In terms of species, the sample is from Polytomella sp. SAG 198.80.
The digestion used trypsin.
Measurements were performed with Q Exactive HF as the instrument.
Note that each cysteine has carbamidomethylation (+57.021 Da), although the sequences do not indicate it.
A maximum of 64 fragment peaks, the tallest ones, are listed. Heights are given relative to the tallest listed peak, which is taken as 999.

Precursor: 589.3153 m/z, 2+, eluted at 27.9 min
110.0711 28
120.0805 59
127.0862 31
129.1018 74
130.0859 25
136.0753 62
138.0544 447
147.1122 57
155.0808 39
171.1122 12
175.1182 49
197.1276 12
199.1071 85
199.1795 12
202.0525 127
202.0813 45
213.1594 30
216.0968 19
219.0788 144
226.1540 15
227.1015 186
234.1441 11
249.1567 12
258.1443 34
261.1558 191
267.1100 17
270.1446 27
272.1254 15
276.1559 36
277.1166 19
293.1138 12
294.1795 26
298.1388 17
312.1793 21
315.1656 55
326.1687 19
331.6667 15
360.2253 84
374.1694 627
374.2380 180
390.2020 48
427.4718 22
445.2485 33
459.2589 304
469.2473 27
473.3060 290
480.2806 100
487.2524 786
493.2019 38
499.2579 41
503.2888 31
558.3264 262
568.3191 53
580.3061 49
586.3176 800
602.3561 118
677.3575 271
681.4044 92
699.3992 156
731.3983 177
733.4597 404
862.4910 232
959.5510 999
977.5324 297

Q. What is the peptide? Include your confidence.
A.
1. AM[+15.9949]PEFIVINK	99%

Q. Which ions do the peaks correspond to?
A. 120.08 Imm-F; 129.10 y1-H2O; 130.09 y1-NH3; 147.11 y1; 155.08 b2-CH4SO; 219.08 b2; 261.16 y2; 360.23 int FIV; 374.17 int PEF; 374.24 y3; 390.20 int EFI; 473.31 y4; 480.28 y8(2+); 487.25 int PEFI; 580.31 parent-H2O(2+); 586.32 int PEFIV; 699.40 int PEFIVI; 733.46 y6; 862.49 y7; 959.55 y8

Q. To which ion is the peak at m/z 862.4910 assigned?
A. The ion y7 accounts for m/z 862.4910: the last 7 residues (EFIVINK), charge 1+.

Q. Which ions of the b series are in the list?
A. b2.

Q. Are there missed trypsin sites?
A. There are none.

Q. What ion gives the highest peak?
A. The peak at m/z 959.5510 is y8: the last 8 residues (PEFIVINK), charge 1+.